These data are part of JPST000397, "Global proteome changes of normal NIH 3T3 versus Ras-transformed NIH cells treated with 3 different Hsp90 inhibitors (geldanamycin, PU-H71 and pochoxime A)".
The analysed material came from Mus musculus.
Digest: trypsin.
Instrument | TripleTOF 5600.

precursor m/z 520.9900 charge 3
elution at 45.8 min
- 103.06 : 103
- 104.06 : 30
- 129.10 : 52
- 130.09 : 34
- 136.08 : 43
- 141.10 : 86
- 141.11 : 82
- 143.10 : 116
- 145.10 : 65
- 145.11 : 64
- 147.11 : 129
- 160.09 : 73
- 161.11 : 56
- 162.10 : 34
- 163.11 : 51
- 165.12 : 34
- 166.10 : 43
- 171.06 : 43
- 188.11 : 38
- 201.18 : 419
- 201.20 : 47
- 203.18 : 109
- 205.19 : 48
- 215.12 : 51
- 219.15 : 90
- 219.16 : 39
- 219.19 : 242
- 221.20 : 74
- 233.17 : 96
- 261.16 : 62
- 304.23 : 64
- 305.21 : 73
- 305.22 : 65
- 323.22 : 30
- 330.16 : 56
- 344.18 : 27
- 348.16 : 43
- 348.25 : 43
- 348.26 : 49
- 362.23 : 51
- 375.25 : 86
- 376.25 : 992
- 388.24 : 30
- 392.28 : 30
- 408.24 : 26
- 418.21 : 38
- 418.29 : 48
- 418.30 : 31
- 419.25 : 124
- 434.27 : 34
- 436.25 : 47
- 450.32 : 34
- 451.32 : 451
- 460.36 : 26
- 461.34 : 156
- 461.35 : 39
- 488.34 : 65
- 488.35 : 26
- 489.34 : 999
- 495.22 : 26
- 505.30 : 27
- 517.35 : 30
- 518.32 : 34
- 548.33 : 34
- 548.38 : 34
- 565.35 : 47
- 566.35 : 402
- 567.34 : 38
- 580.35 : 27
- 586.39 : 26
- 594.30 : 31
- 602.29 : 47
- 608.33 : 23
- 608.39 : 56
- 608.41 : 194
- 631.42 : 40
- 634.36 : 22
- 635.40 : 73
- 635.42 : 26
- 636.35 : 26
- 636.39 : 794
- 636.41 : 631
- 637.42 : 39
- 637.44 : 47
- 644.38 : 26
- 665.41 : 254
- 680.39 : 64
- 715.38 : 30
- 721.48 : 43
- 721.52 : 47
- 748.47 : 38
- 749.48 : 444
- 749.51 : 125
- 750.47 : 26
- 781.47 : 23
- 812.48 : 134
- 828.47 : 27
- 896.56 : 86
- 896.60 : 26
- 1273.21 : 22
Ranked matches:
  (itraq8)-AIFLFVDK(itraq8) | 99%
PTMs: an iTRAQ 8-plex tag on the N-terminus and an iTRAQ 8-plex tag on K8 | Molecular formula: C62[13C]14H121N15[15N]2O17 | Calculated mass: 1559.9537 Da | Mass error: -3.5 ppm | Share of listed intensity explained: 46% | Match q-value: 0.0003 | Protein match: Gamma-aminobutyric acid receptor-associated protein-like 2 (Gabarapl2, P60521) | Location: 75-82 | Observed mass: 1559.948 Da
Peak assignments: 489.34 -> b2, 376.25 -> b1, 636.41 -> b3, 451.32 -> y1, 749.48 -> b4, 566.35 -> y2, 665.41 -> y3, 608.41 -> a3, 461.34 -> a2, 812.48 -> y4, 896.56 -> b5, 548.33 -> y2-H2O